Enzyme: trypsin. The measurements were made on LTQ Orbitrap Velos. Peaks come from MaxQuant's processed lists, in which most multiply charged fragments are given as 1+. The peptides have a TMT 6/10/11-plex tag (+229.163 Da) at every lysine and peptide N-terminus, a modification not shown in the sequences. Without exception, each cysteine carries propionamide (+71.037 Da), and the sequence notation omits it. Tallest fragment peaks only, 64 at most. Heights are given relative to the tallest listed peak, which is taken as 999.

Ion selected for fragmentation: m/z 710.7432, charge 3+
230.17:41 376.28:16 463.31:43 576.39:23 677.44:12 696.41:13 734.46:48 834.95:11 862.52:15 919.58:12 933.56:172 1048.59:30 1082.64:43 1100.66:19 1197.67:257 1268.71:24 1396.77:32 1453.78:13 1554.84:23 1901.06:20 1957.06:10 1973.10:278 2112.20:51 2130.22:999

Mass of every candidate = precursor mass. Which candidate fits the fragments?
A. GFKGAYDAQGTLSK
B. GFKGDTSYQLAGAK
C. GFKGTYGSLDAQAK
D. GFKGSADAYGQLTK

Which one? A, GFKGAYDAQGTLSK. Matched b and y ions by option: 15 for A, 1 for B, 1 for C and 1 for D.

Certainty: 99%
What each peak is:
* 376.28 = y1
* 463.31 = y2
* 576.39 = y3
* 677.44 = y4
* 734.46 = y5
* 862.52 = y6
* 933.56 = y7
* 1048.59 = y8
* 919.58 = b5
* 1082.64 = b6
* 1197.67 = b7
* 1268.71 = b8
* 1396.77 = b9
* 1453.78 = b10
* 1554.84 = b11
* 2130.22 = parent
* 230.17 = tag ion